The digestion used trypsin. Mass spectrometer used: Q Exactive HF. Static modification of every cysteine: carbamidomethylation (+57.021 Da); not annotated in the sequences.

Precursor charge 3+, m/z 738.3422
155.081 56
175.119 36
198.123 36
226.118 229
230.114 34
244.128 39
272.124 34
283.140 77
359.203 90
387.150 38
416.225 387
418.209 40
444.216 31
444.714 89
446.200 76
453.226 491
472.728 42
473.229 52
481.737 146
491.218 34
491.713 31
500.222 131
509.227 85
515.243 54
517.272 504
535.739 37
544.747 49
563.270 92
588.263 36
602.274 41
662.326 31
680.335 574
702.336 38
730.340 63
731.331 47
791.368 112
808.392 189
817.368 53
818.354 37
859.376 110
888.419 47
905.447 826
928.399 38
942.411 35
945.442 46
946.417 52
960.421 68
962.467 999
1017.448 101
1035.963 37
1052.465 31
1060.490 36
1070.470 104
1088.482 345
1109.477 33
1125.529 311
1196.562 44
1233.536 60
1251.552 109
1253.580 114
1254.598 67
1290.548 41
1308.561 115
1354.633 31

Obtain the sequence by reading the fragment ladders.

Precursor m/z 738.3422 at 3+ works out to 2212.005 Da neutral mass.

The y series goes from the C-terminus, and its starting value is water plus a proton (19.018):
y1 175.119: +156.101 = R
y3 359.203: +184.084 = a gap that fits P + S (order open)
y4 416.225: +57.022 = G
y5 517.272: +101.047 = T
y6 680.335: +163.063 = Y
y7 808.392: +128.057 = Q
y8 905.447: +97.055 = P
y9 962.467: +57.020 = G
y10 1125.529: +163.062 = Y
y11 1196.562: +71.033 = A
y12 1253.580: +57.018 = G
y13 1354.633: +101.053 = T
What is left from the last y ion to MH+: 858.38 = a stretch that the mass alone does not identify

b ladder as read from the N-terminus, with a proton (1.007) as the base:
b 272.124: +271.117 = a gap that fits D + R (order open)
b 387.150: +115.026 = D
b 515.243: +128.093 = K
b 602.274: +87.031 = S
b 730.340: +128.066 = Q
b 859.376: +129.036 = E
b 960.421: +101.045 = T
b 1017.448: +57.027 = G
b 1088.482: +71.034 = A
b 1251.552: +163.070 = Y
b 1308.561: +57.009 = G

These steps get as far as <gap 271.117>DKSQETGAYGPQYTG<gap 184.084>R, leaving the gaps open.

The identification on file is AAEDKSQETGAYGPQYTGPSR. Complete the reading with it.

AAE accounts for the 271.117 gap (calc. 271.117).
PS accounts for the 184.084 gap (calc. 184.085).
Whole peptide: calculated 2212.003 Da, measured 2212.005.

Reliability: confident, 99%
Fragment matches: 175.119 -> y(1), 359.203 -> y(3), 416.225 -> y(4), 517.272 -> y(5), 680.335 -> y(6), 808.392 -> y(7), 905.447 -> y(8), 453.226 -> y(8)++, 962.467 -> y(9), 481.737 -> y(9)++, 1125.529 -> y(10), 563.270 -> y(10)++, 1196.562 -> y(11), 1253.580 -> y(12), 1354.633 -> y(13), 1035.963 -> y(19)++, 272.124 -> b(3), 387.150 -> b(4), 515.243 -> b(5), 602.274 -> b(6), 730.340 -> b(7), 859.376 -> b(8), 960.421 -> b(9), 1017.448 -> b(10), 509.227 -> b(10)++, 1088.482 -> b(11), 544.747 -> b(11)++, 1251.552 -> b(12), 1308.561 -> b(13), 662.326 -> y(6)-H2O, 791.368 -> y(7)-NH3, 888.419 -> y(8)-NH3, 444.216 -> y(8)-H2O++, 444.714 -> y(8)-NH3++, 945.442 -> y(9)-NH3, 472.728 -> y(9)-H2O++, 942.411 -> b(9)-H2O, 500.222 -> b(10)-H2O++, 1070.470 -> b(11)-H2O, 535.739 -> b(11)-H2O++, 1233.536 -> b(12)-H2O, 1290.548 -> b(13)-H2O, 244.128 -> a(3), 702.336 -> a(7), 1060.490 -> a(11), 155.081 -> GP internal, 198.123 -> PQ-CO internal, 226.118 -> PQ internal, 230.114 -> TGA internal, 283.140 -> GPQ internal, 446.200 -> YGPQ internal